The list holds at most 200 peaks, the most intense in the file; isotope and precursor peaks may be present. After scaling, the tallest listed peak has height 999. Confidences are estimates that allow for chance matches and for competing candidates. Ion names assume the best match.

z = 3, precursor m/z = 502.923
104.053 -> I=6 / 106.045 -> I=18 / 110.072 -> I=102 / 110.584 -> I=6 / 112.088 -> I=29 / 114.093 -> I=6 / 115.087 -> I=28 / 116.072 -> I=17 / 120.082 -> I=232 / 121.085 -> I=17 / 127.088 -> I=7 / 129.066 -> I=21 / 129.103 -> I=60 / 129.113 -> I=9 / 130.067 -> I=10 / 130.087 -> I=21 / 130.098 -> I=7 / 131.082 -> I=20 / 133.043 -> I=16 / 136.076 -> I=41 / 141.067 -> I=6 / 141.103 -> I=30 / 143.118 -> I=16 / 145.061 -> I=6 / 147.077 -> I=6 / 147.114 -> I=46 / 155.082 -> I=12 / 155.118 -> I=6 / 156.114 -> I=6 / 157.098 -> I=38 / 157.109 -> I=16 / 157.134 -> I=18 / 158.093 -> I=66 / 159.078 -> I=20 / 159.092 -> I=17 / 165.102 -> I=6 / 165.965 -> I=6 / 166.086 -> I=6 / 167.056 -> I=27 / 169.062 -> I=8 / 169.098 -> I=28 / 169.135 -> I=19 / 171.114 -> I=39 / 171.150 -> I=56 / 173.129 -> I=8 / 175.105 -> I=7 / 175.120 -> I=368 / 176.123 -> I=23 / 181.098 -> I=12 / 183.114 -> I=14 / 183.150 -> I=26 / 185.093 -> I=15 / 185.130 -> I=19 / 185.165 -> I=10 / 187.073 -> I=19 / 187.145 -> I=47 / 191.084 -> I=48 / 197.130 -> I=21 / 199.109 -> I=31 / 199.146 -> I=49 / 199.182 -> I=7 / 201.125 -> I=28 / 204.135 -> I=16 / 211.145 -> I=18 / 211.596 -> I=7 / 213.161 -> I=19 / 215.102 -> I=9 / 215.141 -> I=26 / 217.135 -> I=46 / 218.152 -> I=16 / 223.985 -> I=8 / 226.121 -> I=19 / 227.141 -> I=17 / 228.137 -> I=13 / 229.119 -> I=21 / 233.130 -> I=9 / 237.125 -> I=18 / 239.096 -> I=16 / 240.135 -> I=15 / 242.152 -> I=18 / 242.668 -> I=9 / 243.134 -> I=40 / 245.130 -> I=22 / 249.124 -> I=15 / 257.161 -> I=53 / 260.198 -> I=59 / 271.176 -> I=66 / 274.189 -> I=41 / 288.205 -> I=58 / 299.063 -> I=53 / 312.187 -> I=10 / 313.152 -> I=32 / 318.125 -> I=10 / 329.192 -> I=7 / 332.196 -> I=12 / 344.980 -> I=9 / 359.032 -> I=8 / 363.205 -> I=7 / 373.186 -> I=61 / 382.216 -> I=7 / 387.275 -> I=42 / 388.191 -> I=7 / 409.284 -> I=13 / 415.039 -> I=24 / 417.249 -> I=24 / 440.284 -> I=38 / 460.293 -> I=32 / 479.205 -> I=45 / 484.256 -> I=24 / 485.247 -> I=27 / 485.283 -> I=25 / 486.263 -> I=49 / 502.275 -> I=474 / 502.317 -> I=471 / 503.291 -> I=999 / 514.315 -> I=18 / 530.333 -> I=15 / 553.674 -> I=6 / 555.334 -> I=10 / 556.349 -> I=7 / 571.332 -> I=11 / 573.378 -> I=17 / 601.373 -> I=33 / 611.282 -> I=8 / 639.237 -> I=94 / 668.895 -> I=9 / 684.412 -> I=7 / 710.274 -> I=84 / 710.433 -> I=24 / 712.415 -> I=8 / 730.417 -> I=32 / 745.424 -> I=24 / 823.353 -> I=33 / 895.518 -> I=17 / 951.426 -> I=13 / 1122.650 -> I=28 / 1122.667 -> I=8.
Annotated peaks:
175.12	y1+
120.08	Imm-F
639.24	y5+
710.27	y6+
158.09	y1-NH3+
373.19	internal PFQ
171.15	a2+
199.15	b2+
479.21	y4+
823.35	y7+
112.09	Imm-R-NH3
176.12	y1+ 13C
121.09	Imm-F 13C
133.04	Imm-C(cam)
157.11	y1-H2O+
951.43	y8+
409.28	b4+
318.13	y2-NH3+
129.11	Imm-R
684.41	b6+
211.60	y3++
556.35	b5+
Candidate sequences: {"VVIPFQIAC[Carbamidomethyl]GSC[Carbamidomethyl]R": "99%"}
PTMs: carbamidomethylation on C9 and carbamidomethylation on C12; Theoretical neutral mass: 1505.7483 Da; Intensity explained: 22%; Bonds covered: 9 of 12; Organism: Streptomyces rimosus

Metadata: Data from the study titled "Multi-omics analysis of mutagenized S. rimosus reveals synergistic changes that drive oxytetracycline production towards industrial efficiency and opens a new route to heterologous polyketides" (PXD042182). The material is from Streptomyces rimosus subsp. rimosus. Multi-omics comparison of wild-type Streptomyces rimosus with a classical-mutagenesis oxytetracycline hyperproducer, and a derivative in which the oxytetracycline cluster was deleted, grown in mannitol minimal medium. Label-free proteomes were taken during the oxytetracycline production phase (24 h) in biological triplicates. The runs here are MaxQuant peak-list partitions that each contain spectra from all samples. Conditions of this sample: material: cells. The protease used was trypsin. Spectra were acquired on Q Exactive HF. Charge deconvolution was applied to those fragments whose charge was readable.